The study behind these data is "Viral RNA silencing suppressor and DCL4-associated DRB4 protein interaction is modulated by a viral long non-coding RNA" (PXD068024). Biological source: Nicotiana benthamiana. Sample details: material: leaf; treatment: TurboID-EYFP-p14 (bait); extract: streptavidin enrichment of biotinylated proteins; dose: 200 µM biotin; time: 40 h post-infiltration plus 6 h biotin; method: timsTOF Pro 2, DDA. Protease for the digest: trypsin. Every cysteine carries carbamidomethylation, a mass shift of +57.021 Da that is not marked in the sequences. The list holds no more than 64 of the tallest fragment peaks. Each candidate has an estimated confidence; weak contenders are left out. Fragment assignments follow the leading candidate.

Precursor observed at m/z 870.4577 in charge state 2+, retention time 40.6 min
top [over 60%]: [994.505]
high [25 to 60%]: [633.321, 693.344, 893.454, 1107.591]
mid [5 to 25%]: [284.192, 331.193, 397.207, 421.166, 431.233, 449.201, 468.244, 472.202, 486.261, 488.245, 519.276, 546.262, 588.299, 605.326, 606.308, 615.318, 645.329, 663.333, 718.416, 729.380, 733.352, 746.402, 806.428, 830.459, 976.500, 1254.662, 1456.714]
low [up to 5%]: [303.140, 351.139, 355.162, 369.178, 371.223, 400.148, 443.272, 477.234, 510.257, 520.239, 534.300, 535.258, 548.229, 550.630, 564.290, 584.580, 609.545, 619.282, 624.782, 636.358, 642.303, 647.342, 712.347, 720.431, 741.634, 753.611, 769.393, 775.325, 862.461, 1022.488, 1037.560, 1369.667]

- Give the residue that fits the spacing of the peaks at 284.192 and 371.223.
  Subtraction gives 87.031, which matches the residue mass of serine (S) (87.032).

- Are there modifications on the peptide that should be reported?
  No modifications to list.

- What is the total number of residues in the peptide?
  It contains 17 residues.

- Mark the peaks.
  331.193 y3 | 519.276 y5 | 606.308 y6 | 693.344 y7 | 806.428 y8 | 893.454 y9 | 994.505 y10 | 1107.591 y11 | 1254.662 y12 | 1369.667 y13 | 1456.714 y14 | 284.192 b3 | 371.223 b4 | 486.261 b5 | 633.321 b6 | 746.402 b7 | 588.299 y6-18 | 976.500 y10-18 | 769.393 y15-18^2 | 468.244 b5-18 | 615.318 b6-18 | 605.326 a6 | 718.416 a7 | 449.201 int. VSDF | 477.234 int. DFIT

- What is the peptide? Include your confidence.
  1) AIVSDFITSLSSSTPSK: almost certain, 99%

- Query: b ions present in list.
  b3, b4, b5, b6 and b7.

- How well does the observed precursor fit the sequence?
  Theory gives m/z 870.4567; the error is then +1.1 ppm.

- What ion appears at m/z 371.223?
  m/z 371.223 is identified as b4, representing the first 4 residues (AIVS), charge 1+.